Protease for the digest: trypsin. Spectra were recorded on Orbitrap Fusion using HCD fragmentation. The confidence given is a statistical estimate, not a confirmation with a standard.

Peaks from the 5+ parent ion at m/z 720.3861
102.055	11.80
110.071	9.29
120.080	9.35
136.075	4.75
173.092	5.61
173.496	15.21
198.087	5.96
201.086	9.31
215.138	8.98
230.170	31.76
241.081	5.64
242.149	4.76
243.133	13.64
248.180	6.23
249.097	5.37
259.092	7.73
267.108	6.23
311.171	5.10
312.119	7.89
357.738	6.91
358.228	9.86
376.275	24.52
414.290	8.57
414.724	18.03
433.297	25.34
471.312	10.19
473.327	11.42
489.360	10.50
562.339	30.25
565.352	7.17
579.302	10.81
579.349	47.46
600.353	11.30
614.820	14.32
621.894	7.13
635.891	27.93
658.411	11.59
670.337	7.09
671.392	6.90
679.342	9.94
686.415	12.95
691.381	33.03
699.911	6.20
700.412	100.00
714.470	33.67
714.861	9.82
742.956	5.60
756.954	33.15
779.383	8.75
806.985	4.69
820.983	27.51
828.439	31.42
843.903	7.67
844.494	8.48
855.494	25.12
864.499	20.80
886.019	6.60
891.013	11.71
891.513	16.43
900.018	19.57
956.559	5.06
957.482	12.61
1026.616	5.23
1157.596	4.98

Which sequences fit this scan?
(tmt)-QLEAEK(tmt)LELQSALEEAEASLEHEEGK(tmt), probability 0.99

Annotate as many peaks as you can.
imm. E = 102.06 | imm. H = 110.07 | int. EA-CO = 173.09 | int. EA = 201.09 | int. LE-CO = 215.14 | whole tag = 230.17 | int. EE-H2O = 241.08 | int. LQ = 242.15 | int. LE = 243.13 | int. EH-H2O = 249.10 | int. EE = 259.09 | int. EH = 267.11 | b1+ = 358.23 | y1+ = 376.28 | y5++ = 414.72 | y2+ = 433.30 | b2+ = 471.31 | y3+ = 562.34 | y8++ = 579.30 | b6++ = 579.35 | b3+ = 600.35 | y9++ = 614.82 | b7++ = 635.89 | y10-H2O++ = 670.34 | b4+ = 671.39 | y10++ = 679.34 | y4+ = 691.38 | b8++ = 700.41 | y11++ = 714.86 | b9++ = 756.95 | y12++ = 779.38 | b10++ = 820.98 | y5+ = 828.44 | y13++ = 843.90 | b11-H2O++ = 855.49 | b11++ = 864.50 | b12-H2O++ = 891.01 | b12-NH3++ = 891.51 | b12++ = 900.02 | b13++ = 956.56 | y6+ = 957.48 | y8+ = 1157.60

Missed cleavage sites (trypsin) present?
1 (after K6).